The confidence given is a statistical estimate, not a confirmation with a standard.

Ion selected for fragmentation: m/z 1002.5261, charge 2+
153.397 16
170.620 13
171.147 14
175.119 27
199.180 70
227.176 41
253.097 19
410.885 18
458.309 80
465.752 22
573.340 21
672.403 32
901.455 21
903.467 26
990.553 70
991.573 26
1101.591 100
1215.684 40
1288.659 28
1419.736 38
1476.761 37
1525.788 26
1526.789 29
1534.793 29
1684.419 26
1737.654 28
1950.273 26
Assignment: IITSGGGGM[Oxidation]LVTNDVDLGIR
Est. probability: 0.90
Competing matches: none
PTMs: oxidation on M9 | Molecular formula: C84H146N24O30S | Explained intensity: 43% | Taxon: Bdellovibrio bacteriovorus
Peak assignments:
  1101.591 y10
  458.309 y4
  199.180 a2
  227.176 b2
  672.403 y6
  175.119 y1
  903.467 b10
  573.340 y5

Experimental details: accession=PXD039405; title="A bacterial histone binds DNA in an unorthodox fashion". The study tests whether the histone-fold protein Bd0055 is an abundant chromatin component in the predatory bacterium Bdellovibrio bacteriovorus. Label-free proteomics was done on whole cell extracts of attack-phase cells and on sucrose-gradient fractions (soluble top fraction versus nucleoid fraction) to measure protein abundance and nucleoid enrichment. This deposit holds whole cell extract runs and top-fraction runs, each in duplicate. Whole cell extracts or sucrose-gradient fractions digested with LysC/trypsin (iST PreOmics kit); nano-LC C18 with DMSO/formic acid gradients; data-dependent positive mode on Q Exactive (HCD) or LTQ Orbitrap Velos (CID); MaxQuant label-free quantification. Digestion protease: trypsin. Fragmentation type: HCD.